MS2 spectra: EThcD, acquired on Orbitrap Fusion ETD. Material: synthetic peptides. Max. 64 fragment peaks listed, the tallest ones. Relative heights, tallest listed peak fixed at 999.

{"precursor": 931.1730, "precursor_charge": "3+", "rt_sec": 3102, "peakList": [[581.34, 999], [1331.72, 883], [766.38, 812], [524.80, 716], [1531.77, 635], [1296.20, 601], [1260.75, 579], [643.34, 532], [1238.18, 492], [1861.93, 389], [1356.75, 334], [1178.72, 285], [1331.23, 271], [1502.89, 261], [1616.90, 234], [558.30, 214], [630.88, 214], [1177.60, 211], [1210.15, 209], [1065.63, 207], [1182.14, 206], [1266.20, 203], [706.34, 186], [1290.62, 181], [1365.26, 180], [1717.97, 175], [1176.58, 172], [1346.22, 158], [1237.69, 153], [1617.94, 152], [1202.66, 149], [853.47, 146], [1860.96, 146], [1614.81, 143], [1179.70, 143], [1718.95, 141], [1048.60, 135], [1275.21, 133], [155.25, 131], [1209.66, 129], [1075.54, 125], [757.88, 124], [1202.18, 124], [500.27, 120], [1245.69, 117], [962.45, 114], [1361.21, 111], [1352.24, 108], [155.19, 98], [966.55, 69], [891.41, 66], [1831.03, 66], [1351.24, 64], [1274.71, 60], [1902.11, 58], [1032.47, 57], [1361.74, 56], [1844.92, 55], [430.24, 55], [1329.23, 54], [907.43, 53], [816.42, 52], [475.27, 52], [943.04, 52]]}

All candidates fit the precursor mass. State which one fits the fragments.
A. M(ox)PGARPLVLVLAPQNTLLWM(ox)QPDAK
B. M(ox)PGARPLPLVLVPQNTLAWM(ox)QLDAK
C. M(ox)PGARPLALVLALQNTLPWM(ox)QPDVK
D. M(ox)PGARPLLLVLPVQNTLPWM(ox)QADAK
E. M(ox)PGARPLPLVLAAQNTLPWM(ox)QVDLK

Selected: B, M(ox)PGARPLPLVLVPQNTLAWM(ox)QLDAK. b, y, c and z ions matched: 8 for A, 35 for B, 6 for C, 13 for D and 15 for E.

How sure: 98%
Fragment ions: 907.43 = y7; 1531.77 = y13; 766.38 = y13²⁺; 1245.69 = y22²⁺; 430.24 = z4; 558.30 = z5; 891.41 = z7; 962.45 = z8; 1075.54 = z9; 1176.58 = z10; 1290.62 = z11; 1614.81 = z14; 1202.18 = z21²⁺; 1237.69 = z22²⁺; 1266.20 = z23²⁺; 475.27 = b9²⁺; 1048.60 = b10; 524.80 = b10²⁺; 581.34 = b11²⁺; 1260.75 = b12; 630.88 = b12²⁺; 943.04 = b18²⁺; 643.34 = c6; 853.47 = c8; 966.55 = c9; 1065.63 = c10; 1178.72 = c11; 1502.89 = c14; 1616.90 = c15; 1717.97 = c16; 1831.03 = c17; 1902.11 = c18; 1182.14 = c21²⁺; 1296.20 = c23²⁺; 1331.72 = c24²⁺; 757.88 = y13-NH3²⁺; 706.34 = z6+H; 1177.60 = z10+H